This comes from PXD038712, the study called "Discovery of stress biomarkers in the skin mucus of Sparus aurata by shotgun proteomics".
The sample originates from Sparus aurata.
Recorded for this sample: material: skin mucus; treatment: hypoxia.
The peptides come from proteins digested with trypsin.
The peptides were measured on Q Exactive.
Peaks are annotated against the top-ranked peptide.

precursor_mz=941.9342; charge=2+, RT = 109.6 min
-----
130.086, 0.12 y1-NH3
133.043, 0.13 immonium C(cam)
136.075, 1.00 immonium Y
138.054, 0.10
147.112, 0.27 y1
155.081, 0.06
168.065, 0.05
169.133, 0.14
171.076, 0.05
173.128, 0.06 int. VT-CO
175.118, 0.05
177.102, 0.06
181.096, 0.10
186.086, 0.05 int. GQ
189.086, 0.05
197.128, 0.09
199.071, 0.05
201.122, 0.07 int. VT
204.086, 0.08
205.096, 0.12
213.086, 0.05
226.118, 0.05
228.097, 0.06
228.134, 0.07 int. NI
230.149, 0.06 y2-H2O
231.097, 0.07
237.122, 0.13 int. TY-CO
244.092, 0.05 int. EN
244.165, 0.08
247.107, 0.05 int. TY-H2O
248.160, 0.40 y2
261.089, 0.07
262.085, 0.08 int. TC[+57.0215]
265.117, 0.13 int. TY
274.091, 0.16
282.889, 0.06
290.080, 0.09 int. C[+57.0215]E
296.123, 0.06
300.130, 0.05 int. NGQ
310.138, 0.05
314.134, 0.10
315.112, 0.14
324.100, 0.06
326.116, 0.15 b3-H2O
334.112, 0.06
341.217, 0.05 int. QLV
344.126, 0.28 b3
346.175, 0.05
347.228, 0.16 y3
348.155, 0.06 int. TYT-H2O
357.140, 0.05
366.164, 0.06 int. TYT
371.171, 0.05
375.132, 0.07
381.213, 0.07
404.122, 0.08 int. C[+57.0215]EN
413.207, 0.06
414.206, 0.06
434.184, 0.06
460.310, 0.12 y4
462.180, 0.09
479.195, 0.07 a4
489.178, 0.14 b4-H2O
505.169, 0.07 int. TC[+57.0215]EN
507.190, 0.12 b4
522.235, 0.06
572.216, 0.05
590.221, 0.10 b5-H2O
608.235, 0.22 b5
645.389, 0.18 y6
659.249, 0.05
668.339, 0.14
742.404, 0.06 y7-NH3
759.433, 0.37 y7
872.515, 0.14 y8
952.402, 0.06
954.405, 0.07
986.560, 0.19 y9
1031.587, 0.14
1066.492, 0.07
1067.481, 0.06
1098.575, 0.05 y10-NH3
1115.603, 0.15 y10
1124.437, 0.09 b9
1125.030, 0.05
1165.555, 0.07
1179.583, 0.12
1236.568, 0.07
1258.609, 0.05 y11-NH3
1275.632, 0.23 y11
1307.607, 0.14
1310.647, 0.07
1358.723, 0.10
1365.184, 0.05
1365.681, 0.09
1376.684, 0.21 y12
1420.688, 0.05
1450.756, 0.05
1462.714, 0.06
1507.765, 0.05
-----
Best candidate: C[+39.9949]VTYTC[+57.0215]ENINGQLVTK (prob. 0.70)